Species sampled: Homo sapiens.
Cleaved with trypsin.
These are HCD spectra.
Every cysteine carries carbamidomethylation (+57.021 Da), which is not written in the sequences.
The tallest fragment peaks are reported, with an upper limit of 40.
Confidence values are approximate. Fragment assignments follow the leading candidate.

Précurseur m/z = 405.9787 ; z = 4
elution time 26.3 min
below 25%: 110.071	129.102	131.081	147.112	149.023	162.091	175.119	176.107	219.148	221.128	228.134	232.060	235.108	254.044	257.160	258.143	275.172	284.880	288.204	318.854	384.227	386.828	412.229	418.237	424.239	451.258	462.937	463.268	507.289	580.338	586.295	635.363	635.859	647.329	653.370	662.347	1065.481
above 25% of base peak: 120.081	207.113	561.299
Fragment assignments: 147.112 = y1 | 275.172 = y2 | 412.229 = y3 | 653.370 = y5 | 580.338 = y9++ | 462.937 = y11+++ | 235.108 = b2 | 129.102 = y1-H2O | 257.160 = y2-H2O | 258.143 = y2-NH3 | 635.859 = y10-NH3++ | 207.113 = a2 | 228.134 = VQ internal | 110.071 = immonium H | 120.081 = immonium F | 463.268 = y11+++ M+1
Shortlist:
- SFVQKQHLLQHQK - secure, 99%
Elemental formula: C73H117N23O19
Calculated mass: 1619.8896 Da
Precursor mass error: -2.4 ppm
Source protein: Zinc finger protein 212 (ZNF212, Q9UDV6)
Residues: 463-475
Species: Homo sapiens
Measured neutral mass: 1619.886 Da
Order not fixed by the main ion series: S1-F2, V3-Q4, K5-L8, L9-Q10